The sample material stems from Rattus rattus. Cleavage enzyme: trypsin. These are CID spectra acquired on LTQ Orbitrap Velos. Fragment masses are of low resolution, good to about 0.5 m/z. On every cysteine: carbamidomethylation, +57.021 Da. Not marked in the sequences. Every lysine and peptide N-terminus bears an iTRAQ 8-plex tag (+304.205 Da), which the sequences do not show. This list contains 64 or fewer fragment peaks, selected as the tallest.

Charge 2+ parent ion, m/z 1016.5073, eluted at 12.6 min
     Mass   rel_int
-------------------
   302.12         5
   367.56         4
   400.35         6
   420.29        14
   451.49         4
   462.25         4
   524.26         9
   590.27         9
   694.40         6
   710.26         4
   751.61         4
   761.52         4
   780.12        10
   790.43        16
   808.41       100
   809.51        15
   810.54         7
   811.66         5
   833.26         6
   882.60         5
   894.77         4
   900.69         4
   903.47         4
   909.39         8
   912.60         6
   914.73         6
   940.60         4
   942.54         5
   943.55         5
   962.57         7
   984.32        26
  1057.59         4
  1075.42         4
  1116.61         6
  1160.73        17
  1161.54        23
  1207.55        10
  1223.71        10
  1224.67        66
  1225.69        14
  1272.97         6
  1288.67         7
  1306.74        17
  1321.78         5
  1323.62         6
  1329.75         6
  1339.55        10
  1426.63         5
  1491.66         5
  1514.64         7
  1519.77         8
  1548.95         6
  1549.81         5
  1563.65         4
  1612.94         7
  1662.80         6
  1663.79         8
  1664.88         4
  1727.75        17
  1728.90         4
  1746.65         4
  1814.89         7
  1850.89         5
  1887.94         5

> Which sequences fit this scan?
DGSEDPSTNVM[Oxidation]QK
Estimated confidence: 0.99

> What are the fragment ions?
mz,ion
808.41,b5
1224.67,y8
1306.74,b10
790.43,b5-H2O
809.51,b5 isotope
1225.69,y8 isotope
420.29,b1
1207.55,b9
1339.55,y9
1288.67,b10-H2O
1612.94,y12
1321.78,y9-H2O
451.49,y1
1563.65,b12-H2O

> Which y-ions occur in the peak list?
y1, y8, y9 and y12.

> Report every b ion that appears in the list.
b1, b5, b9 and b10.

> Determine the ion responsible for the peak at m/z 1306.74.
The ion b10 accounts for m/z 1306.74: the first 10 residues (DGSEDPSTNV), charge 1+.